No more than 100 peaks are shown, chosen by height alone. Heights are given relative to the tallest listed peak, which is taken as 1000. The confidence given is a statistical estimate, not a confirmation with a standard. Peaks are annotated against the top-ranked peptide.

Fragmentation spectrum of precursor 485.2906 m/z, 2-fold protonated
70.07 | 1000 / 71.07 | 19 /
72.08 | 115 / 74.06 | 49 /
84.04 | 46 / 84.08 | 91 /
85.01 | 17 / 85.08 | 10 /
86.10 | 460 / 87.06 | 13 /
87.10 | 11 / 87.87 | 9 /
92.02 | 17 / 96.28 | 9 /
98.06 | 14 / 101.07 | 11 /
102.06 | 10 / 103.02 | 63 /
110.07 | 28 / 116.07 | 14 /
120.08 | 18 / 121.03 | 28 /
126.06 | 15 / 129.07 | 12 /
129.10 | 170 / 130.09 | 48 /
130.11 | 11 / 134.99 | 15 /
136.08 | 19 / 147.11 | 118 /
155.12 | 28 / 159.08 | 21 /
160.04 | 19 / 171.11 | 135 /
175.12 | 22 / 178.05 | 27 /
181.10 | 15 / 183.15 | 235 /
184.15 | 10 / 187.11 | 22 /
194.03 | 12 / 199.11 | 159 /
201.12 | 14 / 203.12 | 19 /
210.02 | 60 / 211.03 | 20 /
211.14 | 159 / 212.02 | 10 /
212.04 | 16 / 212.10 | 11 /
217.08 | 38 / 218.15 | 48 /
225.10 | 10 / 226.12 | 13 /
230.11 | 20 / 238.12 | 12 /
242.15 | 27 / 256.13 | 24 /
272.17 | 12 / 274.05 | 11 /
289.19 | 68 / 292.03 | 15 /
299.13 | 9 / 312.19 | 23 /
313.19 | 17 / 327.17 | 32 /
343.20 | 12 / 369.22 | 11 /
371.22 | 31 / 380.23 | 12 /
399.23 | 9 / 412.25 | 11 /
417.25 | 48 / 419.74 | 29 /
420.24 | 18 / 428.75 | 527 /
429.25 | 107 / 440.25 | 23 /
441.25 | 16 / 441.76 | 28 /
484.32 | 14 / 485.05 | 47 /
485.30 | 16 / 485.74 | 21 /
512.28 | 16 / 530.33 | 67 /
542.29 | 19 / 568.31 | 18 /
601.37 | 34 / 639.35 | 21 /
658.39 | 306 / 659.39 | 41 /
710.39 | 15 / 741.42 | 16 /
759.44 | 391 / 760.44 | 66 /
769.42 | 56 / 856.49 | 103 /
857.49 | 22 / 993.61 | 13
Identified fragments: imm(P) 70.07 | imm(P) iso1 71.07 | imm(T) 74.06 | imm(Q-NH3) 84.04 | imm(K-NH3) 84.08 | imm(K-NH3) iso1 85.08 | imm(L/I) 86.10 | imm(L/I) iso1 87.10 | imm(Q) 101.07 | GA internal 129.07 | y(1)-H2O 129.10 | y(1)-NH3 130.09 | y(1)-H2O iso1 130.11 | y(1) 147.11 | TG internal 159.08 | PT-CO internal 171.11 | PT-H2O internal 181.10 | a(2) 183.15 | a(2) iso1 184.15 | PT internal 199.11 | y(2)-NH3 201.12 | b(2) 211.14 | TGA-H2O internal 212.10 | y(2) 218.15 | TGA internal 230.11 | PTG-H2O internal 238.12 | LQ internal 242.15 | PTG internal 256.13 | y(3) 289.19 | b(3) 312.19 | ALQ internal 313.19 | PTGA internal 327.17 | TGAL internal 343.20 | b(4) 369.22 | y(8)-H2O++ 371.22 | y(8)++ 380.23 | y(4)-H2O 399.23 | y(4) 417.25 | y(9)-H2O++ 419.74 | y(9)-H2O++ iso1 420.24 | y(9)++ 428.75 | y(9)++ iso1 429.25 | b(5) 440.25 | y(5) 530.33 | PTGALQ internal 568.31 | y(6) 601.37 | y(7) 658.39 | y(7) iso1 659.39 | y(8)-H2O 741.42 | y(8) 759.44 | y(8) iso1 760.44 | y(9) 856.49 | y(9) iso1 857.49
Candidates:
  LPTGALQAAK	firm, 99%
Elemental formula: C43H76N12O13; Intensity explained: 82%; Backbone bonds with an ion: 9 of 9; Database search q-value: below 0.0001; From protein: Glutamate--glyoxylate aminotransferase 1 (GGAT1, Q9LR30); Protein positions: 397-406; Protein's organism: Arabidopsis thaliana; Precursor neutral mass: 968.567 Da

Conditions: Origin (species): Arabidopsis thaliana. Proteins were cut into peptides with trypsin.